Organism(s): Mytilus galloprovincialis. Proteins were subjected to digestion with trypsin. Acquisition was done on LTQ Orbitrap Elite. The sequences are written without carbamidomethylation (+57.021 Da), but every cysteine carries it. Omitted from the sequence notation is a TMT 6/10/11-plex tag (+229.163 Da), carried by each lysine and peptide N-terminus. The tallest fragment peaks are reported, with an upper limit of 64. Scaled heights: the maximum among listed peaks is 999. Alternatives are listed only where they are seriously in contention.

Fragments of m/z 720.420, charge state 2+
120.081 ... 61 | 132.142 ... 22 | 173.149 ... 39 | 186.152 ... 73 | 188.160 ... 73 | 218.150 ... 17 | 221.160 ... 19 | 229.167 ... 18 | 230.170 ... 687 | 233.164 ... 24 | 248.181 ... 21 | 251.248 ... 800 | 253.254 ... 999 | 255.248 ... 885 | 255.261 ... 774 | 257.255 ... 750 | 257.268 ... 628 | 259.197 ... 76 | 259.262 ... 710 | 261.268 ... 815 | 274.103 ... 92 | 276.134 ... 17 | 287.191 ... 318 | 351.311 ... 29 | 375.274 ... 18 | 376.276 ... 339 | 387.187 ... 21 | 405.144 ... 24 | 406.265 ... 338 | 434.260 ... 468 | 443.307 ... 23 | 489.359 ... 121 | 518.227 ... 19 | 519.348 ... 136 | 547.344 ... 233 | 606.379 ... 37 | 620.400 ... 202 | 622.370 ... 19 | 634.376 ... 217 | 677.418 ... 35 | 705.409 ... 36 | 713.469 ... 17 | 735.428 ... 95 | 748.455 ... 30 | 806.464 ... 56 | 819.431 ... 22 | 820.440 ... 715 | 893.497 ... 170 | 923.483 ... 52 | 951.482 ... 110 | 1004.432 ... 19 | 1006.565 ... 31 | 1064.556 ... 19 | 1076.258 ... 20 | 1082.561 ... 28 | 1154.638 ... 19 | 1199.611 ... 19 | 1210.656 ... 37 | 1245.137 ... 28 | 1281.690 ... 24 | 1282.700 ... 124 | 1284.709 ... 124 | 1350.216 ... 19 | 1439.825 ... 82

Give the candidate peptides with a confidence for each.
QYIADMIK
Probability: 95%

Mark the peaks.
- intact tag, 230.170
- y1, 376.276
- y2, 489.359
- a3, 606.379
- y3, 620.400
- b3, 634.376
- a4, 677.418
- b4, 705.409
- y4, 735.428
- y5, 806.464
- b5, 820.440
- a6, 923.483
- b6, 951.482
- b7, 1064.556
- precursor, 1439.825

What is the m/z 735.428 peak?
For m/z 735.428, the assignment is y4: the last 4 residues (DMIK), charge 1+.

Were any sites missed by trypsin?
No missed sites.

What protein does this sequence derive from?
Novel STAND NTPase 3 domain-containing protein (MGAL_10B086214, A0A8B6EFP2), residues 705 to 712.